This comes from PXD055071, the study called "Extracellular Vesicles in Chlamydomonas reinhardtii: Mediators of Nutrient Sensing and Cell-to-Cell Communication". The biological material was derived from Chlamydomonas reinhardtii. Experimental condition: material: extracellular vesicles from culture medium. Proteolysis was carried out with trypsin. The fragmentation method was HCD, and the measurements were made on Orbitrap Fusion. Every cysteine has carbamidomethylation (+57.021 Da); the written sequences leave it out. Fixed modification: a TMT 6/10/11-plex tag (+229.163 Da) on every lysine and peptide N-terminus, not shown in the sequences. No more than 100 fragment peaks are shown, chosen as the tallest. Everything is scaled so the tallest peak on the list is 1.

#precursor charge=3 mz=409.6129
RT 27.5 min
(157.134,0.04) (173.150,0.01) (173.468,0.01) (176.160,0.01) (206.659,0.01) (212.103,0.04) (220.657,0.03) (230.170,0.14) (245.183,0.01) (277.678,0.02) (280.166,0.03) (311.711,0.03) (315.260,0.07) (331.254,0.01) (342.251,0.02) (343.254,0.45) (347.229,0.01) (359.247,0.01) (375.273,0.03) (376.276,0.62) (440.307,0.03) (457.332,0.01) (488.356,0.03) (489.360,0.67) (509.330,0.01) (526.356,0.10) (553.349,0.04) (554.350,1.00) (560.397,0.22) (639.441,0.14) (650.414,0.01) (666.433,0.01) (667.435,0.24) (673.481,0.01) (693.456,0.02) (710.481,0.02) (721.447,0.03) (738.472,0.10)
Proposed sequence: LPNLAIK (prob. 0.99)
Modified residues: only the fixed ones | Molecular formula: C52[13C]8H105N11[15N]2O13 | Calculated monoisotopic mass: 1225.8164 Da | Error: +0.4 ppm | Matched intensity: 91% | Backbone bonds with an ion: 6 of 6 | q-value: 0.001 | Protein: Pherophorin domain-containing protein (CHLRE_17g696700v5, A0A2K3CNM5) | Protein positions: 326-332 | Protein's organism: Chlamydomonas reinhardtii | Observed mass: 1225.817 Da
Peak annotations: 212.103 [int PN] | 230.170 [whole tag] | 245.183 [y2++] | 315.260 [a1+] | 343.254 [b1+] | 359.247 [y1-NH3+] | 376.276 [y1+] | 440.307 [b2+] | 489.360 [y2+] | 526.356 [a3+] | 554.350 [b3+] | 560.397 [y3+] | 639.441 [a4+] | 650.414 [b4-NH3+] | 667.435 [b4+] | 673.481 [y4+] | 710.481 [a5+] | 721.447 [b5-NH3+] | 738.472 [b5+]